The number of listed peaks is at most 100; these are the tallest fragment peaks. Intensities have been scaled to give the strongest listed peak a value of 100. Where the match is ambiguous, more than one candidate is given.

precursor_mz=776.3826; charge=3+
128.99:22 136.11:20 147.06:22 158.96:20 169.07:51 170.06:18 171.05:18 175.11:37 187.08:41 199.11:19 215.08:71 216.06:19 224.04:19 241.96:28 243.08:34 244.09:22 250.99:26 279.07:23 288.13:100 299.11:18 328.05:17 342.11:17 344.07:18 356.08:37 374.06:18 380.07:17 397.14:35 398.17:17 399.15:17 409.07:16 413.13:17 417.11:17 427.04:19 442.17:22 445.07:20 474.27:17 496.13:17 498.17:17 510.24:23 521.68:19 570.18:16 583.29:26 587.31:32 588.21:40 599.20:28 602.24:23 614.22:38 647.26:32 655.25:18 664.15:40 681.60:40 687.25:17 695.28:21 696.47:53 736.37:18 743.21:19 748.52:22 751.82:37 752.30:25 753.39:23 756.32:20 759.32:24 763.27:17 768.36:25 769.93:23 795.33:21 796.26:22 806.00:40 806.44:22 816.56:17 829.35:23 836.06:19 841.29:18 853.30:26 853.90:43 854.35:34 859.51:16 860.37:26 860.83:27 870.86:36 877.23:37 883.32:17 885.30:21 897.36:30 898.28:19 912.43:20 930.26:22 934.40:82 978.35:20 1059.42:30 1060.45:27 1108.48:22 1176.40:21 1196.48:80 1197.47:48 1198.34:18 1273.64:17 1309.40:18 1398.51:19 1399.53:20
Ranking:
1. EIMFTPAVEIHENNDAIDLR - secure
Bond coverage: 10 of 19
Species: Trichodesmium erythraeum
Measured neutral mass: 2326.126 Da
Stretches of unproven order: E1-I2, F4-T5, P6-E9, E12-N13, N14-D15, A16-D18
Peak labels: 288.13: y2 | 1196.48: y10 | 215.08: a2 | 1197.47: y10 isotope | 853.90: y15 2+ | 356.08: b3-H2O | 175.11: y1 | 870.86: b15 2+ | 243.08: b2 | 587.31: y5 | 897.36: b16-H2O 2+ | 1059.42: y9 | 599.20: y10 2+ | 912.43: y8-H2O | 756.32: b13 2+ | 655.25: y11 2+ | 374.06: b3

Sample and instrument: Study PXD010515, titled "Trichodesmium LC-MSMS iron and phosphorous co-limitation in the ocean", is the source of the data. The biological material was derived from Trichodesmium erythraeum IMS101. Experimental condition: strain: IMS101. Proteins were digested with trypsin. Instrument of acquisition: Orbitrap Fusion. Fragment tolerance: 0.5 m/z.